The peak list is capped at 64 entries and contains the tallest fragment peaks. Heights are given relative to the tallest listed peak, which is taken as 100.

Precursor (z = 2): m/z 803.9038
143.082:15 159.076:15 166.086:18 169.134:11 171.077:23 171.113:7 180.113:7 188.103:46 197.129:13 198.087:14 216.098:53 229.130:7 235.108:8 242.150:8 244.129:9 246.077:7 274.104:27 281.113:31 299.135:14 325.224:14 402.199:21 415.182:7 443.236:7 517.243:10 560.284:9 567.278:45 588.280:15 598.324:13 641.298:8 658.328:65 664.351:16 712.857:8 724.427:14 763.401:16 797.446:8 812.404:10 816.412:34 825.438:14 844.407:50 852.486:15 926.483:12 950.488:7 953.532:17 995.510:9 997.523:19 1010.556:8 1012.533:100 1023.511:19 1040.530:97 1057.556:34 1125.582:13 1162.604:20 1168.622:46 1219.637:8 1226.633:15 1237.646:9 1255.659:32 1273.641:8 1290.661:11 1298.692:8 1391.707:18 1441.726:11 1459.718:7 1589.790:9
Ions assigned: 166.086 -> y1 +F | 281.113 -> y2 +D | 567.278 -> y5 +KSA | 763.401 -> y7 +PV | 1162.604 -> y10 +GRW | 1290.661 -> y11 +Q | 1391.707 -> y12 +T | 216.098 -> b2 +NT | 658.328 -> b6 | 844.407 -> b7 +W | 1040.530 -> b9 +PV | 1168.622 -> b10 +K | 1255.659 -> b11 +S | 1441.726 -> b13 +AD | 1273.641 -> y11-NH3 | 198.087 -> b2-H2O | 299.135 -> b3-H2O | 641.298 -> b6-NH3 | 1023.511 -> b9-NH3 | 1237.646 -> b11-H2O | 712.857 -> b13-NH3^2+ | 188.103 -> a2 | 816.412 -> a7 | 1012.533 -> a9 | 159.076 -> internal SA | 169.134 -> internal PV-CO | 197.129 -> internal PV | 274.104 -> internal SAD | 325.224 -> internal PVK | 402.199 -> internal KSAD | 443.236 -> internal TQGR | 598.324 -> internal PVKSAD
Possible sequences:
#1 NTTQGRWPVKSADF (99%)
Calculated monoisotopic mass: 1605.7900 Da
Share of listed intensity explained: 70%
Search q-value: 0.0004
Source protein: Large ribosomal subunit protein uL22 (rpl-17, Q9BL19)
Protein's organism: Caenorhabditis elegans
Neutral mass: 1605.793 Da
Residues whose order the peaks leave open: N1-T2, G5-R6, P8-V9

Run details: Sample: Caenorhabditis elegans. Experimental condition: strain: syp-4::ha(ie29); gfp::cosa-1(meIs8); genotype: HA-tagged SYP-4, GFP-tagged COSA-1; material: meiotic nuclei from germline; time: young adult (48 hours after L1); medium: peptone-enriched nematode growth medium with E. coli OP50; treatment: bait: anti-HA antibody (SYP-4::HA); extract: anti-HA immunoprecipitation, in-gel digestion. Protease: chymotrypsin.